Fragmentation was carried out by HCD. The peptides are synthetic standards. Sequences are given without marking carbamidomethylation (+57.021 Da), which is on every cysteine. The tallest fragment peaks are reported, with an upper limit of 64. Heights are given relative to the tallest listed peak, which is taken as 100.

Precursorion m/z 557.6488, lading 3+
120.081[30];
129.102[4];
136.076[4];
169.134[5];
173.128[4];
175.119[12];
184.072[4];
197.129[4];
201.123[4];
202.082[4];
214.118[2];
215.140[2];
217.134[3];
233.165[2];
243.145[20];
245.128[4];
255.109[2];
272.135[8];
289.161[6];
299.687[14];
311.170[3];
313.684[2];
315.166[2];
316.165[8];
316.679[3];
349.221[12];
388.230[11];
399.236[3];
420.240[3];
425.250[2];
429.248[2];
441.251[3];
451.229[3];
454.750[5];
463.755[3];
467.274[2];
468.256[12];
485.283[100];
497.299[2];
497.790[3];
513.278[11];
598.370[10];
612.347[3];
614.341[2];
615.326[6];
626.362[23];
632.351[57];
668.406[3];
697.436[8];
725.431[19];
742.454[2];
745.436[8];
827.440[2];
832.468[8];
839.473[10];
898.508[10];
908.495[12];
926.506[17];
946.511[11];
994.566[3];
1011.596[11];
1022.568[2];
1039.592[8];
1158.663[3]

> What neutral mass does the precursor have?
The value is 1669.925 Da, the product of (m/z − 1.00728) and 3.

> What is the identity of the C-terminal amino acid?
That is arginine (R).

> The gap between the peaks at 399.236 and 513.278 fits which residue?
Observed 114.042, residue mass 114.043, matched to asparagine (N).

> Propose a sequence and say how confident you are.
IERNLVNSLFPVNR, 99%

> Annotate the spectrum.
imm F at 120.081, internal PV-CO at 169.134, internal SL-CO at 173.128, y(1)+ at 175.119, internal NS-H2O at 184.072, internal PV at 197.129, internal SL at 201.123, internal NS at 202.082, internal VN at 214.118, a(2)+ at 215.140, internal FP-CO at 217.134, y(4)++ at 243.145, internal FP at 245.128, y(2)-NH3+ at 272.135, y(2)+ at 289.161, internal PVN at 311.170, b(5)++ at 313.684, internal NSL at 315.166, y(5)++ at 316.679, y(3)+ at 388.230, b(3)+ at 399.236, b(7)++ at 420.240, b(8)-H2O++ at 454.750, b(8)++ at 463.755, y(4)-H2O+ at 467.274, y(4)-NH3+ at 468.256, y(4)+ at 485.283, b(4)+ at 513.278, a(5)+ at 598.370, y(5)-NH3+ at 615.326, b(5)+ at 626.362, y(5)+ at 632.351, a(6)+ at 697.436, b(6)+ at 725.431, y(6)+ at 745.436, y(7)+ at 832.468, b(7)+ at 839.473, a(8)+ at 898.508, b(8)-H2O+ at 908.495, b(8)+ at 926.506, y(8)+ at 946.511, a(9)+ at 1011.596, b(9)-NH3+ at 1022.568, b(9)+ at 1039.592, y(10)+ at 1158.663